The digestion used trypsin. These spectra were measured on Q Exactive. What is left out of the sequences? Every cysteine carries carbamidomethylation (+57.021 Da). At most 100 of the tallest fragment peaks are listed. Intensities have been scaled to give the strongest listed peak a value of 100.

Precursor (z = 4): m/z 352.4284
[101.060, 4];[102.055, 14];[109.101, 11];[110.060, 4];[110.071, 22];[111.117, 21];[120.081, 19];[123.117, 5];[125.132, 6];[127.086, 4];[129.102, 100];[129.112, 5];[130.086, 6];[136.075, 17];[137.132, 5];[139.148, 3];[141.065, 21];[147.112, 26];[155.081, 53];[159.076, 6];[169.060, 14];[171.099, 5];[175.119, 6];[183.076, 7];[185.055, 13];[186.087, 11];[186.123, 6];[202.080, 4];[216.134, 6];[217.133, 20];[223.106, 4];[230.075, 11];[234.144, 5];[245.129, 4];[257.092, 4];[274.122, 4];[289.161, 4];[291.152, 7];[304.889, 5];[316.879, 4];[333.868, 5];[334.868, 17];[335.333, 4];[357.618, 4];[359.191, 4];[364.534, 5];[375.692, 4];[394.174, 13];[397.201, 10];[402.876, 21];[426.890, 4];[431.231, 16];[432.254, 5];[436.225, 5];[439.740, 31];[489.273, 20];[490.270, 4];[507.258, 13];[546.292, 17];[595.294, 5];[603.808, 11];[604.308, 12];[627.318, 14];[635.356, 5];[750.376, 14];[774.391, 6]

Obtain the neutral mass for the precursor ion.
Neutral mass: 1405.684 Da; formula: (m/z − 1.00728) × 4.

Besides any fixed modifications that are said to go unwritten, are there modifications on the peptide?
None.

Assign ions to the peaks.
147.112 y1; 234.144 y2; 394.174 y3; 507.258 y4; 635.356 y5; 750.376 y6; 375.692 y6++; 439.740 y7++; 489.273 y8++; 546.292 y9++; 364.534 y9+++; 603.808 y10++; 402.876 y10+++; 129.102 y1-H2O; 130.086 y1-NH3; 216.134 y2-H2O; 245.129 y4-H2O++; 431.231 y7-NH3++; 595.294 y10-NH3++; 183.076 b2-H2O; 102.055 a1; 604.308 y10++ M+1

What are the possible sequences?
EADNVKDKLCSK
Match confidence: 99%

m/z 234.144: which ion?
The ion at m/z 234.144 is y2, corresponding to the last 2 residues (SK), charge 1+.

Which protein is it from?
Protein canopy homolog 2 (CNPY2, Q9Y2B0, Homo sapiens), residues 155 to 166 (other genes whose proteins hold it: 1).

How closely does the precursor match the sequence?
By calculation the m/z is 352.4291, which means an error of -1.9 ppm.